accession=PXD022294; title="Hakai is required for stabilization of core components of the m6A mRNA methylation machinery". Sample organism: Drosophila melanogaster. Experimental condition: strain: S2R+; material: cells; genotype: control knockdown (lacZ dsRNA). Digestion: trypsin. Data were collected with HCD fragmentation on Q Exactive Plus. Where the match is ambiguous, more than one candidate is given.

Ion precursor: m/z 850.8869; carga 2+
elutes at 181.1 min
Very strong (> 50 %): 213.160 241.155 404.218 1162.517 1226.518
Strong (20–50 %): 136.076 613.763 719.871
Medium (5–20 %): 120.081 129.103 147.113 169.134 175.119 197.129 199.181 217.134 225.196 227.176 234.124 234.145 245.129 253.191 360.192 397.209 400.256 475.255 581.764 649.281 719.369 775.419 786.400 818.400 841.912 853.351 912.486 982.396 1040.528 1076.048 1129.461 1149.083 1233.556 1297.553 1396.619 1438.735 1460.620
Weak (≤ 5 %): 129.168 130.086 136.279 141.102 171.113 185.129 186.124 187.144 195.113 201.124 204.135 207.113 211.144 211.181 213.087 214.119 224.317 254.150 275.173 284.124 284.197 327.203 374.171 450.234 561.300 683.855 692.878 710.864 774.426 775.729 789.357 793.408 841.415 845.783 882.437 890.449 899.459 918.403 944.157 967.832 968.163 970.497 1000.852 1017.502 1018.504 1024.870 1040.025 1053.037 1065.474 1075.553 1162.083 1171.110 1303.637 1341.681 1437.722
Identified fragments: 175.12 is y1 +R | 853.35 is y6 | 982.40 is y7 +E | 1129.46 is y8 +F | 1226.52 is y9 +P | 613.76 is y9^2 | 1297.55 is y10 +A | 649.28 is y10^2 | 1460.62 is y11 +Y | 241.16 is b2 +[Delta:H(2)C(2)]-TL | 404.22 is b3 +Y | 475.26 is b4 +A | 719.37 is b6 +PF | 561.30 is y5-CH4SO | 789.36 is y6-CH4SO | 918.40 is y7-CH4SO | 1065.47 is y8-CH4SO | 1162.52 is y9-CH4SO | 581.76 is y9-CH4SO^2 | 1233.56 is y10-CH4SO | 1396.62 is y11-CH4SO | 213.16 is a2 | 217.13 is int. PF-CO | 245.13 is int. PF | 374.17 is int. PFE | 120.08 is Imm-F | 136.08 is Imm-Y
Top candidate: [Delta:H(2)C(2)]-TLYAPFEC[Nethylmaleimide]TTTM[Oxidation]R
Reliability: leaning
Observed mass: 1699.759 Da